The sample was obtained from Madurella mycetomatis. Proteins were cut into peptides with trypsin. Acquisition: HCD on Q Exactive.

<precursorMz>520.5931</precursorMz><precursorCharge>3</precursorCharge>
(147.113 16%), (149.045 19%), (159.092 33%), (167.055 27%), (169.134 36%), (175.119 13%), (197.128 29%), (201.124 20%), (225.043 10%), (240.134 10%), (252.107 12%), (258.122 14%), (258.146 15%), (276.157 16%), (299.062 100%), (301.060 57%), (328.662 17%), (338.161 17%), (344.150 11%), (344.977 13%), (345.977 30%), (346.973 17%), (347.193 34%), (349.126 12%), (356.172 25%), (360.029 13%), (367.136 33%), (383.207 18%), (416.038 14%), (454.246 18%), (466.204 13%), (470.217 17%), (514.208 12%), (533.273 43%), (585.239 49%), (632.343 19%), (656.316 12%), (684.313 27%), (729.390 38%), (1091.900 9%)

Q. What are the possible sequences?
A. AFHNDVFPVWAEK
P(correct): 0.99
Alternative assignments: none found

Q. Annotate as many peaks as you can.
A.
* 147.113 = y1
* 159.092 = imm. W
* 258.146 = y2-18
* 276.157 = y2
* 338.161 = b3-18
* 347.193 = y3
* 356.172 = b3
* 367.136 = internal HND
* 383.207 = internal PVW
* 454.246 = internal PVWA
* 466.204 = internal HNDV
* 470.217 = b4
* 514.208 = internal FHND
* 533.273 = y4
* 585.239 = b5
* 632.343 = y5
* 656.316 = a6
* 684.313 = b6
* 729.390 = y6